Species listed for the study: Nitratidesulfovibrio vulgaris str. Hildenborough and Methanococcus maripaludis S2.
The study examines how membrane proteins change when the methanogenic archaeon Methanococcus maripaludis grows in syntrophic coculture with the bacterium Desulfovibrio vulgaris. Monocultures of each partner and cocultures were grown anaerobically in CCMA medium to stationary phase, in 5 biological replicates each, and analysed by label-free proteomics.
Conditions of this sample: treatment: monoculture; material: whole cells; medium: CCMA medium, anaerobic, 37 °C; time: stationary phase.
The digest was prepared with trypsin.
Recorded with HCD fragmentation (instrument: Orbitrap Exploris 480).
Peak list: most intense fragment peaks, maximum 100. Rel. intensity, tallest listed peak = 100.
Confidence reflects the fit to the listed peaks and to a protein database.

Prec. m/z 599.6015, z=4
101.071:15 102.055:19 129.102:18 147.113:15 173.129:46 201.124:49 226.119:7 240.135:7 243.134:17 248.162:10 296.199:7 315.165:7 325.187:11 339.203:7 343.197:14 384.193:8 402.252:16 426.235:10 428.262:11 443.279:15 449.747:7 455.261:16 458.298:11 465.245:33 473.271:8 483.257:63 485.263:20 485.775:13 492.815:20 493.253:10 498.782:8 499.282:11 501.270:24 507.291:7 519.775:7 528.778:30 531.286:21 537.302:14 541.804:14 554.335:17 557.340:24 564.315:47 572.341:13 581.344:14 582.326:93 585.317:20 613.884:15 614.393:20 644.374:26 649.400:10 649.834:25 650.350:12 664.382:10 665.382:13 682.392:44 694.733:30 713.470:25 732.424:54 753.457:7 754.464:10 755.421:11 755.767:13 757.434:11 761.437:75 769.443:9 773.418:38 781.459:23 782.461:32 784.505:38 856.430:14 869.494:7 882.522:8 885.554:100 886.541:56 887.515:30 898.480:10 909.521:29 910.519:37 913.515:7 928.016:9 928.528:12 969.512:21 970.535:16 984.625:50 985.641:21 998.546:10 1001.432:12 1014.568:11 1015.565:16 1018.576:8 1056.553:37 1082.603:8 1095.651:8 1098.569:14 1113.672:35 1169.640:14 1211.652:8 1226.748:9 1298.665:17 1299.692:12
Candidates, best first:
* ISIARPPFSEALEVTAVRPITK (99%)
Modifications: none; Error: +5.6 ppm; Explained intensity: 38%; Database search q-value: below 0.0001; Protein's organism: Methanococcus maripaludis
Peaks accounted for: 147.113 is y1 +K | 248.162 is y2 +T | 458.298 is y4 +PI | 614.393 is y5 +R | 713.470 is y6 +V | 784.505 is y7 +A | 885.554 is y8 +T | 443.279 is y8(2+) | 984.625 is y9 +V | 492.815 is y9(2+) | 1113.672 is y10 +E | 557.340 is y10(2+) | 1226.748 is y11 +L | 613.884 is y11(2+) | 649.400 is y12(2+) +A | 757.434 is y14(2+) +SE | 928.016 is y17(2+) +PPF | 694.733 is y19(3+) +AR | 732.424 is y20(3+) +I | 761.437 is y21(3+) +S | 201.124 is b2 +IS | 882.522 is b8 | 1169.640 is b11 +SEA | 585.317 is b11(2+) | 129.102 is y1-H2O | 1095.651 is y10-H2O | 296.199 is b3-H2O | 173.129 is a2 | 428.262 is internal SIAR | 102.055 is immonium E
Likely also present: VRIPDTVQIEIELRN (3+, m/z 599.01): 531.286 is y4 | 581.344 is b5 | 644.374 is y5 | 682.392 is b6 | 773.418 is y6 | 781.459 is b7 | 909.521 is b8